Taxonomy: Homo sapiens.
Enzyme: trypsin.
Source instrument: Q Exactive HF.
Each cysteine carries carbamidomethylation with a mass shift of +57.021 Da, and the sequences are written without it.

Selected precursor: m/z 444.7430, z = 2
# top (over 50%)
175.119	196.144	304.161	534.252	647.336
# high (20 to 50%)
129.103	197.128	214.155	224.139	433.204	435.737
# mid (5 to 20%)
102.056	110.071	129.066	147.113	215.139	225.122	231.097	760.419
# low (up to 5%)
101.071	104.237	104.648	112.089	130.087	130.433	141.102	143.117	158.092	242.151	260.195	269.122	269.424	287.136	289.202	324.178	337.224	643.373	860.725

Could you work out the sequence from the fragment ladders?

The neutral mass calculated from the precursor m/z 444.7430 and charge 2+ is 887.471 Da.

The y series goes from the C-terminus, and its starting value is water plus a proton (19.018):
y1 175.119: +156.101 = R
y2 304.161: +129.042 = E
y3 433.204: +129.043 = E
y4 534.252: +101.048 = T
y5 647.336: +113.084 = L/I
y6 760.419: +113.083 = L/I
From the final y ion to the whole peptide (MH+): 128.06 = Q

Peptide match QLITEER; calc. mass 887.471 Da. Telling L from I takes more than these masses.

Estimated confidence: 99%
Fragment matches: 534.25 (y4), 647.34 (y5), 304.16 (y2), 175.12 (y1), 197.13 (int IT-H2O), 224.14 (b2-H2O), 214.16 (a2), 435.74 (precursor-H2O²⁺), 433.20 (y3), 215.14 (int IT), 102.06 (immonium E), 760.42 (y6), 225.12 (b2-NH3), 231.10 (int TE), 158.09 (y1-NH3), 242.15 (b2), 101.07 (a1), 337.22 (b3-H2O), 287.14 (y2-NH3)